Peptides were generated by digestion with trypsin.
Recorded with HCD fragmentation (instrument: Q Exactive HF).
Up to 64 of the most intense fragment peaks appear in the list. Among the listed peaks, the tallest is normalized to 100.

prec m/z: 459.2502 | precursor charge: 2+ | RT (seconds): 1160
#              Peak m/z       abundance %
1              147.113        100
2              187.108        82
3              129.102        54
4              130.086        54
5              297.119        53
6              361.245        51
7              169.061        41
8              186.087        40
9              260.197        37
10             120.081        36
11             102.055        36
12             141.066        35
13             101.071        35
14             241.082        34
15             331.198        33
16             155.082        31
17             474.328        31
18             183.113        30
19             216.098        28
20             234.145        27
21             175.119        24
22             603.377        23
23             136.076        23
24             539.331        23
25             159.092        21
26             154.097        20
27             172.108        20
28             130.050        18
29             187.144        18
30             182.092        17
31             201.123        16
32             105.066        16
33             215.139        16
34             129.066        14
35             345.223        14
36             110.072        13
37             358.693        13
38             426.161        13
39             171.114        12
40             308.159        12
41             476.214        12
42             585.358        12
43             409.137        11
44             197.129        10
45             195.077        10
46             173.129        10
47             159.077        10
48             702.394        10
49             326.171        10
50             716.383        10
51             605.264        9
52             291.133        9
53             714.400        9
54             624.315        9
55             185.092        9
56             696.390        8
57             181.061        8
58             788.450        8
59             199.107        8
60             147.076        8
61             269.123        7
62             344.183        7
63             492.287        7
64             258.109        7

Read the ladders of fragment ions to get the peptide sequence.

The uncharged mass of the precursor at m/z 459.2502 (2+) is 916.486 Da.

Series: y; read from: C-terminus; start: water plus a proton (19.018):
y1 147.113: +128.095 = K
y2 260.197: +113.084 = L/I
y3 361.245: +101.048 = T
y4 474.328: +113.083 = L/I
y5 603.377: +129.049 = E
y7 788.450: +185.073 = a gap that fits A + N, or G + Q (order open)
Final y -> MH+: 129.04 = E

Result: E{185.073}ELTLK, incomplete where a mass is shown. Leu and Ile weigh the same, so both are written L.

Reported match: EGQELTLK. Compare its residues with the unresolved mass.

185.073 = GQ (calculated 185.080)
The peptide's calculated mass is 916.487 Da.

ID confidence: secure
Fragment assignments: 147.113 is y1 +K | 260.197 is y2 +L | 361.245 is y3 +T | 474.328 is y4 +L | 603.377 is y5 +E | 788.450 is y7 +GQ | 129.102 is y1-18 | 130.086 is y1-17 | 585.358 is y5-18 | 714.400 is y6-17 | 169.061 is b2-18 | 297.119 is b3-18 | 426.161 is b4-18 | 102.055 is a1 | 159.077 is a2 | 326.171 is internal-ELT-18 | 344.183 is internal-ELT | 101.071 is imm(Q)